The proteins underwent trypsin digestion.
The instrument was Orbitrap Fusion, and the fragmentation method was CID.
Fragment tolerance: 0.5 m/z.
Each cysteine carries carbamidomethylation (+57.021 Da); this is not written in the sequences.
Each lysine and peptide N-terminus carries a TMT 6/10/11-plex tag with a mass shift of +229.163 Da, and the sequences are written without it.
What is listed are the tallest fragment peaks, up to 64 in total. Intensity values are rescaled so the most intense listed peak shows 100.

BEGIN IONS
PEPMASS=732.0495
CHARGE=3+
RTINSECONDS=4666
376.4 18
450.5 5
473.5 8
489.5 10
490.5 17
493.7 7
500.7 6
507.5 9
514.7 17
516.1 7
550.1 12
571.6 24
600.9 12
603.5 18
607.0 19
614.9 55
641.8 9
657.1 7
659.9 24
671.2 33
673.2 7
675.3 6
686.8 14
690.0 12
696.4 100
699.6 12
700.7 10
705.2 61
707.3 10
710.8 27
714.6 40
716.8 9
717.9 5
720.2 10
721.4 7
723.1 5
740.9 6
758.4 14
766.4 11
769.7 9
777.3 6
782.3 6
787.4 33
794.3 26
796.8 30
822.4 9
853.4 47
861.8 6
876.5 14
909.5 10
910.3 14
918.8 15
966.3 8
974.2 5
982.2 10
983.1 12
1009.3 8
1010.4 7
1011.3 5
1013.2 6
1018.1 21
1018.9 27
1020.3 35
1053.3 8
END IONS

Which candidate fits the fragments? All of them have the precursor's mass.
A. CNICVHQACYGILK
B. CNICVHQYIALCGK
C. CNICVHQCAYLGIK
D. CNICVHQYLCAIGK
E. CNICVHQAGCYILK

A fits best.

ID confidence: 0.99
Explained peaks: 853.4 = b12²⁺ | 796.8 = b11²⁺ | 571.6 = b7²⁺ | 659.9 = y9²⁺ | 607.0 = b8²⁺ | 376.4 = y1 | 910.3 = b13²⁺ | 876.5 = b5 | 686.8 = b9²⁺ | 489.5 = y2 | 507.5 = b6²⁺